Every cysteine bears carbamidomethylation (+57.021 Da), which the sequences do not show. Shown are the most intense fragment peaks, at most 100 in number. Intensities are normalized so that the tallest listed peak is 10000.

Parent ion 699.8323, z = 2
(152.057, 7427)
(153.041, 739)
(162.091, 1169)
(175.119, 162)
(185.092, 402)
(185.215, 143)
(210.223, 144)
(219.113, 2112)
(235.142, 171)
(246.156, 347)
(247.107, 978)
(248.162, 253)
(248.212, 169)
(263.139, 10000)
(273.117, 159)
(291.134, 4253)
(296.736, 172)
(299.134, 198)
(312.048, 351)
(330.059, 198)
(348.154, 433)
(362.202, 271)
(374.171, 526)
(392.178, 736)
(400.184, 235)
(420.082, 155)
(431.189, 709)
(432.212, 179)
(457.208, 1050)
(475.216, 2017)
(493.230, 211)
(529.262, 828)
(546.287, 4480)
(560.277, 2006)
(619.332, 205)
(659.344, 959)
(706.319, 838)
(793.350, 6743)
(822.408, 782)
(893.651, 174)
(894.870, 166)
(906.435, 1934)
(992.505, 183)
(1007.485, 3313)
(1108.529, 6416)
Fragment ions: 248.162 -> y2 +TK, 362.202 -> y3 +N, 546.287 -> y5 +PS, 706.319 -> y6 +C, 793.350 -> y7 +S, 906.435 -> y8 +I, 1007.485 -> y9 +T, 1108.529 -> y10 +T, 291.134 -> b2 +(+26)-TY, 392.178 -> b3 +T, 493.230 -> b4 +T, 432.212 -> y4-NH3, 529.262 -> y5-NH3, 374.171 -> b3-H2O, 475.216 -> b4-H2O, 263.139 -> a2, 185.092 -> int. PS, 299.134 -> int. PSN, 400.184 -> int. PSNT
Peptide candidates:
* (+26)-TYTTISCPSNTK [favoured, 80%]
Neutral mass: 1397.650 Da

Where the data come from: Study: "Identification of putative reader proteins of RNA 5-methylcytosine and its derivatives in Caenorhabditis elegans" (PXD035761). The sample was prepared from Caenorhabditis elegans. Whole-worm lysate pulldown with biotinylated modified RNA baits; TCEP reduction, iodoacetamide alkylation, Lys-C/trypsin digestion, C18 desalting; nano RP-LC (50 cm EASY-Spray C18, 4 h gradient) on Q Exactive, DDA top-15 HCD; MaxQuant, iBAQ. Sample conditions: material: whole worm lysate, RNA bait pulldown; time: gravid adult; medium: NGM plates with E. coli HB101. Proteins were subjected to digestion with trypsin. Recorded on Q Exactive. Note that fragments of known charge are reported as if singly charged.